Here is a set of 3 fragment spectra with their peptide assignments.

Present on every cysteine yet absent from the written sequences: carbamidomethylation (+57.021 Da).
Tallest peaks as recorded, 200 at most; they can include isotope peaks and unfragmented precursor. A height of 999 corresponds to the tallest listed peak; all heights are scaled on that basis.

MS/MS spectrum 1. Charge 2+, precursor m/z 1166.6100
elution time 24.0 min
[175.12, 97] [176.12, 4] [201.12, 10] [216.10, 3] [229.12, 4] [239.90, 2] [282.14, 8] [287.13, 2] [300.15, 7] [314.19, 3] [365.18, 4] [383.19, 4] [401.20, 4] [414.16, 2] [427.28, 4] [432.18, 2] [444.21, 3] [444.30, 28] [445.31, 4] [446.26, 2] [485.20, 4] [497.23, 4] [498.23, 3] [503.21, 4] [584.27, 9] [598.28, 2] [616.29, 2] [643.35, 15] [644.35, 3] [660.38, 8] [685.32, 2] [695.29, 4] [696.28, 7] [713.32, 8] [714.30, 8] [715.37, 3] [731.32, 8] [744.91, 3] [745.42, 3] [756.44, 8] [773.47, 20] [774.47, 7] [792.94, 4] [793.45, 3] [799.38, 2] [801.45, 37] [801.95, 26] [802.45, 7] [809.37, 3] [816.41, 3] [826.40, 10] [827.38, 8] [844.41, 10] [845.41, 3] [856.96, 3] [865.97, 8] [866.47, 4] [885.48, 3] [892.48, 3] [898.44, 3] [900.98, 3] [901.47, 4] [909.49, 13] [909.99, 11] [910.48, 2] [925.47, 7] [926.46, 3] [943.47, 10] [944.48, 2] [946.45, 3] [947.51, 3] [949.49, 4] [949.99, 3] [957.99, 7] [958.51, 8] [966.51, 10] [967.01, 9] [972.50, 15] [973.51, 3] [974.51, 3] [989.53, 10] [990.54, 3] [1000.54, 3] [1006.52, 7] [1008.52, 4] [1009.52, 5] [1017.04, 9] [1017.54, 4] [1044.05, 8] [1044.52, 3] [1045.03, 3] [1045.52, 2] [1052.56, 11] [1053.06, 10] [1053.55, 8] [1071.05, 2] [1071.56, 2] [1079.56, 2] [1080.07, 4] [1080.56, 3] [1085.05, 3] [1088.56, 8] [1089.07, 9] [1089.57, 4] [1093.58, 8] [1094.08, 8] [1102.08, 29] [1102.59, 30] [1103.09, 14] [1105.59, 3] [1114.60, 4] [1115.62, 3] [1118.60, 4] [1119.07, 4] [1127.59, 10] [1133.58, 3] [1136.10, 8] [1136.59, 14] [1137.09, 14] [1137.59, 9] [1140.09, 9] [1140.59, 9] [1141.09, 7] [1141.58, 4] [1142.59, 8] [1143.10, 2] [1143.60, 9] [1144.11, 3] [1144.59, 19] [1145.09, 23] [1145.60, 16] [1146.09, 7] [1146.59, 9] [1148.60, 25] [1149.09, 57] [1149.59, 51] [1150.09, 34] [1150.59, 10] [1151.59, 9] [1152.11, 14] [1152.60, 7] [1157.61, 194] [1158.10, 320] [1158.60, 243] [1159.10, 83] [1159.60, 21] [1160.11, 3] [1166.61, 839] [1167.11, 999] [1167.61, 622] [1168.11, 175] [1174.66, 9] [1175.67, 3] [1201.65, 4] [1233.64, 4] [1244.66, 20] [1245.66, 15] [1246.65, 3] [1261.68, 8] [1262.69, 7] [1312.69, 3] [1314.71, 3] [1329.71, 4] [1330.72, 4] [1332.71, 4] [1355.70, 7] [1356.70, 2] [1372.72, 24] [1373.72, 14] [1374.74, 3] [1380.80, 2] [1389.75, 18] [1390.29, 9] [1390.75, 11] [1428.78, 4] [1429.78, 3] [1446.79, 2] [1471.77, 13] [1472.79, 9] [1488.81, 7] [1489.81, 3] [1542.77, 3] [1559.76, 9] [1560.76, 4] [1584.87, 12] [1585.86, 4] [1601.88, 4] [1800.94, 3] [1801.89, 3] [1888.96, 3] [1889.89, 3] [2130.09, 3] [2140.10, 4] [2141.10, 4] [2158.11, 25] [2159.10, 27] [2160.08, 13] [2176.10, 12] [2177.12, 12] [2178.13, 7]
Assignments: y1 +R 175.12, y3 +LR 444.30, y5 +SE 660.38, y6 +I 773.47, y8 +SE 989.53, y10 +GK 1174.66, y11 +S 1261.68, y12 +Q 1389.75, y13 +V 1488.81, y13²⁺ 744.91, y14 +L 1601.88, y14²⁺ 801.45, y15²⁺ +E 865.97, y16²⁺ +S 909.49, y17²⁺ +N 966.51, y18²⁺ +T 1017.04, y19²⁺ +A 1052.56, y20²⁺ +V 1102.08, b2 +EV 229.12, b3 +A 300.15, b4 +T 401.20, b7 +NSE 731.32, b8 +L 844.41, b9 +V 943.47, b15 1559.76, b20 2158.11, b20²⁺ 1079.56, y2-NH3 314.19, y3-NH3 427.28, y5-NH3 643.35, y6-NH3 756.44, y7-NH3 885.48, y8-NH3 972.50, y11-NH3 1244.66, y12-NH3 1372.72, y13-NH3 1471.77, y14-NH3 1584.87, y14-NH3²⁺ 792.94, y15-H2O²⁺ 856.96, y16-NH3 1800.94, y16-NH3²⁺ 900.98, y17-NH3²⁺ 957.99, y18-NH3²⁺ 1008.52, y19-NH3²⁺ 1044.05, y20-NH3²⁺ 1093.58, b3-H2O 282.14, b4-H2O 383.19, b5-H2O 497.23, b6-H2O 584.27, b7-H2O 713.32, b7-NH3 714.30, b8-H2O 826.40, b8-NH3 827.38, b9-H2O 925.47, b20-H2O 2140.10, b20-NH3²⁺ 1071.05, a2 201.12, a8 816.41, p-H2O²⁺ 1157.61, p-NH3²⁺ 1158.10, p²⁺ 1166.61, int(TN) 216.10, int(ATN) 287.13, int(TNSE) 432.18, int(NSEL) 444.21, y1 isotope 176.12, y3 isotope 445.31, y6 isotope 774.47, y14-NH3²⁺ isotope 793.45, y14²⁺ isotope 801.95, y14²⁺ 2nd isotope 802.45, b8 isotope 845.41, y15²⁺ isotope 866.47, y16²⁺ isotope 909.99, b9-H2O isotope 926.46, b9 isotope 944.48, y17²⁺ isotope 967.01, y8-NH3 isotope 973.51, y8-NH3 2nd isotope 974.51, y8 isotope 990.54, y18²⁺ isotope 1017.54, y19²⁺ isotope 1053.06, y19²⁺ 2nd isotope 1053.55, b20-NH3²⁺ isotope 1071.56, y20-NH3²⁺ isotope 1094.08, y20²⁺ isotope 1102.59, y20²⁺ 2nd isotope 1103.09, p-NH3²⁺ isotope 1158.60, p-NH3²⁺ 2nd isotope 1159.10, p-NH3²⁺ 3rd isotope 1159.60, p²⁺ isotope 1167.11, p²⁺ 2nd isotope 1167.61, p²⁺ 3rd isotope 1168.11, y10 isotope 1175.67, y11-NH3 isotope 1245.66, y11 isotope 1262.69, y12-NH3 isotope 1373.72, y12 isotope 1390.75, y13-NH3 isotope 1472.79, y13 isotope 1489.81, b15 isotope 1560.76, y14-NH3 isotope 1585.86, b20-H2O isotope 2141.10, b20 isotope 2159.10
Candidate: EVATNSELVQSGKSEISELRR
Confidence in the match: 0.99

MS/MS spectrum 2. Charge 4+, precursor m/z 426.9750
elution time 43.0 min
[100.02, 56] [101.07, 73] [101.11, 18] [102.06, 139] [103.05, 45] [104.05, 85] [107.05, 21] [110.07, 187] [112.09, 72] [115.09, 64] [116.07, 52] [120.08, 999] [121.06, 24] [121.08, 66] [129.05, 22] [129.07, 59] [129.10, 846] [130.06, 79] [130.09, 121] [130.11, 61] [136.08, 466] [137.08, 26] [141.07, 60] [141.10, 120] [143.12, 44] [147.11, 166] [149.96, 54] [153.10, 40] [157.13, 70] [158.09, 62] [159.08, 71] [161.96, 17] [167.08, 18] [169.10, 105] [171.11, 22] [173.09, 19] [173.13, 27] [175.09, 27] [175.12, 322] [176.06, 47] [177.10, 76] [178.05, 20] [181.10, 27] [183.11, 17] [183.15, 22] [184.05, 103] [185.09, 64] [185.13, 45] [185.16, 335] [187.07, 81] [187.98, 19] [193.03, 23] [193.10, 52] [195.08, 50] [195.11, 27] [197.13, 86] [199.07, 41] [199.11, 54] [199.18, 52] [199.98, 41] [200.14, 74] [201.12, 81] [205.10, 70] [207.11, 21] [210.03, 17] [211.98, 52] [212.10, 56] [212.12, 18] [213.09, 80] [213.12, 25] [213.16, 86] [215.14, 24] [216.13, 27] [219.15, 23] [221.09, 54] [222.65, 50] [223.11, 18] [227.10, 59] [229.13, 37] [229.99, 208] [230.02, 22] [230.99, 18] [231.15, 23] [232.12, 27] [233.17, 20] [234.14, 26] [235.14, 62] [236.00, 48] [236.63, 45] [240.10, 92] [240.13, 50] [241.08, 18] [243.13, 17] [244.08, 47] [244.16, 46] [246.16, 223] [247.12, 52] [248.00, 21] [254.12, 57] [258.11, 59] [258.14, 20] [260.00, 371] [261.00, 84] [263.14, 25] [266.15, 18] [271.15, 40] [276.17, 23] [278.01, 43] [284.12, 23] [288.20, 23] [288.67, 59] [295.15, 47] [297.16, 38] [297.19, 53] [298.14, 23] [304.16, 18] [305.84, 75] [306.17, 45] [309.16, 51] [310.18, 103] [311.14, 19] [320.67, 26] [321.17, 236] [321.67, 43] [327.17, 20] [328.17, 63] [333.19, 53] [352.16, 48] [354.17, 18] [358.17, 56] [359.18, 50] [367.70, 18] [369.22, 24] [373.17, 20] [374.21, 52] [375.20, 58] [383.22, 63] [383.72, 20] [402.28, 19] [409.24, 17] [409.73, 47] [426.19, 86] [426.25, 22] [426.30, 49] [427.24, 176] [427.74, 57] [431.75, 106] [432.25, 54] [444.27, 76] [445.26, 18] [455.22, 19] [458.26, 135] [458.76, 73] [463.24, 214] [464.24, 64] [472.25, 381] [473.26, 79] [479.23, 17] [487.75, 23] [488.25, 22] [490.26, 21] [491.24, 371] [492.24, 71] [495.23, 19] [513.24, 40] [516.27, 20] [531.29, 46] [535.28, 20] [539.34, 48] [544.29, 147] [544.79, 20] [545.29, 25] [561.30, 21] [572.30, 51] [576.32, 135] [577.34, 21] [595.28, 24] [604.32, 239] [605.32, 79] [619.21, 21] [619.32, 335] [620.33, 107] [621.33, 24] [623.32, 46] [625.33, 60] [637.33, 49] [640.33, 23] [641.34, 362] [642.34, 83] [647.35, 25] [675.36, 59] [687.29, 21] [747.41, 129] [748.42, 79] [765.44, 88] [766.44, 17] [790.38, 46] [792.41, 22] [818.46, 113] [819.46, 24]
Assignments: y1 +R 175.12, y2 +A 246.16, y3 +E 375.20, y4 +P 472.25, y4²⁺ 236.63, y5 +F 619.32, y6 +K 747.41, y6²⁺ 374.21, y7 +A 818.46, y7²⁺ 409.73, y8²⁺ +P 458.26, y8³⁺ 305.84, b2 +NR 271.15, b3 +G 328.17, b4 +Y 491.24, b5 +L 604.32, b6 +A 675.36, b7 +D 790.38, y1-NH3 158.09, y2-NH3 229.13, y3-NH3 358.17, y4-NH3 455.22, b2-NH3 254.12, b3-NH3 311.14, b10-NH3²⁺ 535.28, a4 463.24, a5 576.32, int(ADP) 284.12, int(PAK) 297.19, int(PEA) 298.14, imm. K 101.11, imm. E 102.06, imm. R-NH3 112.09, imm. F 120.08, imm. Y 136.08, imm. F isotope 121.08, imm. Y isotope 137.08, y8³⁺ isotope 306.17, y8²⁺ isotope 458.76, a4 isotope 464.24, y4 isotope 473.26, b4 isotope 492.24, b5 isotope 605.32, y5 isotope 620.33, y5 2nd isotope 621.33, y6 isotope 748.42, y7 isotope 819.46
Candidate: NRGYLADPAKFPEAR
Confidence in the match: 0.99

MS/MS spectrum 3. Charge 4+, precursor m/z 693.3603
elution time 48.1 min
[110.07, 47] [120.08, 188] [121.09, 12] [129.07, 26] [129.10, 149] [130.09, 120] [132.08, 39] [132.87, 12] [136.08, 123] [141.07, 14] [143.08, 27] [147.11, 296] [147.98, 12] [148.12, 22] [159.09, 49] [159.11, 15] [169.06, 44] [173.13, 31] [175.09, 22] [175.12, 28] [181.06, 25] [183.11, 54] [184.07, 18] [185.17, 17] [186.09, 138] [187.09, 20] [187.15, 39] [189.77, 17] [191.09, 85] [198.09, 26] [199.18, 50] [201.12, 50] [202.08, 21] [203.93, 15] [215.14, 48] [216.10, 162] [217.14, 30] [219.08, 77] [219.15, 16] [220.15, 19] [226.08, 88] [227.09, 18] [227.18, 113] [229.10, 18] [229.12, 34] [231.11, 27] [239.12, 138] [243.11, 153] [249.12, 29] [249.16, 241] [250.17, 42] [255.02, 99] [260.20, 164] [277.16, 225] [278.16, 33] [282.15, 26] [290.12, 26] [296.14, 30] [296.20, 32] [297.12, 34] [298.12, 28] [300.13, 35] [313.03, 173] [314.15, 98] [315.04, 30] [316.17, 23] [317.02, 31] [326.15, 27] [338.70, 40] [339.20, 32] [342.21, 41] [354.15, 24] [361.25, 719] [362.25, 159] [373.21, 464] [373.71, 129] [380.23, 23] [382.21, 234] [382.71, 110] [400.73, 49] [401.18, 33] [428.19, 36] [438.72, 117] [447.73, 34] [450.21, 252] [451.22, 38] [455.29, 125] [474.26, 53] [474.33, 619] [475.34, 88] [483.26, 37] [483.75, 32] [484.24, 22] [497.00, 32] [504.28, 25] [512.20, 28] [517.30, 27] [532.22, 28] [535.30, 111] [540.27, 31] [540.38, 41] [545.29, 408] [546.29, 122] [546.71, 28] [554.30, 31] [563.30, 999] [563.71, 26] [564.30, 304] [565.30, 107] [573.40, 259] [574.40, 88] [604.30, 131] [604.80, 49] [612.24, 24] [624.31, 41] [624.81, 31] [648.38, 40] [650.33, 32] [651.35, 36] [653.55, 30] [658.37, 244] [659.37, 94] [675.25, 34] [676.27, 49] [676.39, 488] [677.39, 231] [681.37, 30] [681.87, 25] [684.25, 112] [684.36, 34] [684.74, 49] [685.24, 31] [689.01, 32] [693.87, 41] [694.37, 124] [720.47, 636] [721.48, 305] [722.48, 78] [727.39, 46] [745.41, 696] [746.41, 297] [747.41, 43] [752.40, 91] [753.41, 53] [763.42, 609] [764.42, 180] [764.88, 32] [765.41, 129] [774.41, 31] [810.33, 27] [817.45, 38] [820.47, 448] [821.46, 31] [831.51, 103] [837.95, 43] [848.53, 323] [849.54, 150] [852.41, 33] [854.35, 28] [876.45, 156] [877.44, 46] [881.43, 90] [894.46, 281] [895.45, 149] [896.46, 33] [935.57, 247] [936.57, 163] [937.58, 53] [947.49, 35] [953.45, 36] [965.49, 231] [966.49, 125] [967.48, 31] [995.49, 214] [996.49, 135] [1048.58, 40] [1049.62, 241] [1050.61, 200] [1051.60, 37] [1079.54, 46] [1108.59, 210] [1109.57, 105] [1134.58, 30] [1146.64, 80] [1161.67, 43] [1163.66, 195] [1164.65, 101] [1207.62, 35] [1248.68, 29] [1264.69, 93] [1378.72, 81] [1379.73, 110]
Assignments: y1 +K 147.11, y2 +L 260.20, y3 +T 361.25, y4 +I 474.33, y5 +V 573.40, y6 +F 720.47, y7 +Q 848.53, y8 +S 935.57, y9 +N 1049.62, y10 +N 1163.66, b2 +HT 239.12, b3 +G 296.14, b5 +PG 450.21, b6 +L 563.30, b6²⁺ 282.15, b7 +L 676.39, b7²⁺ 338.70, b8 +S 763.42, b8²⁺ 382.21, b9 +M 894.46, b9²⁺ 447.73, b10 +A 965.49, b10²⁺ 483.26, b11 +N 1079.54, b11²⁺ 540.27, b12²⁺ +Q 604.30, y1-H2O 129.10, y1-NH3 130.09, y7-NH3 831.51, y12-NH3²⁺ 681.37, b6-H2O 545.29, b7-H2O 658.37, b8-H2O 745.41, b8-H2O²⁺ 373.21, b9-H2O 876.45, b9-H2O²⁺ 438.72, b10-H2O 947.49, b17-H2O²⁺ 852.41, a6 535.30, int(LS-CO) 173.13, int(LS-H2O) 183.11, int(NS-H2O) 184.07, int(AN) 186.09, int(IT-CO) 187.15, int(SM-CO) 191.09, int(NT-H2O) 198.09, int(LL-CO) 199.18, int(LS) 201.12, int(NS) 202.08, int(IT) 215.14, int(NT) 216.10, int(SM) 219.08, int(LL) 227.18, int(NN) 229.10, int(NQ) 243.11, int(SMA) 290.12, int(NQG) 300.13, int(ANQ) 314.15, int(GQNT) 401.18, imm. H 110.07, imm. F 120.08, imm. F isotope 121.09, y1 isotope 148.12, int(AN) isotope 187.09, b7²⁺ isotope 339.20, y3 isotope 362.25, b8-H2O²⁺ isotope 373.71, b8²⁺ isotope 382.71, b5 isotope 451.22, y4 isotope 475.34, b6-H2O isotope 546.29, b6 isotope 564.30, b6 2nd isotope 565.30, y5 isotope 574.40, b12²⁺ isotope 604.80, b7 isotope 677.39, y12-NH3²⁺ isotope 681.87, y6 isotope 721.48, y6 2nd isotope 722.48, b8-H2O isotope 746.41, b8-H2O 2nd isotope 747.41, b8 isotope 764.42, y7 isotope 849.54, y8 isotope 936.57, y8 2nd isotope 937.58, b10 isotope 966.49
Candidate: HTGPGLLSMANQGQNTNNSQFVITLK
Confidence in the match: 0.99

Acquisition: Taxon: Homo sapiens. The proteins had been digested by trypsin. Note that fragmentation was by HCD.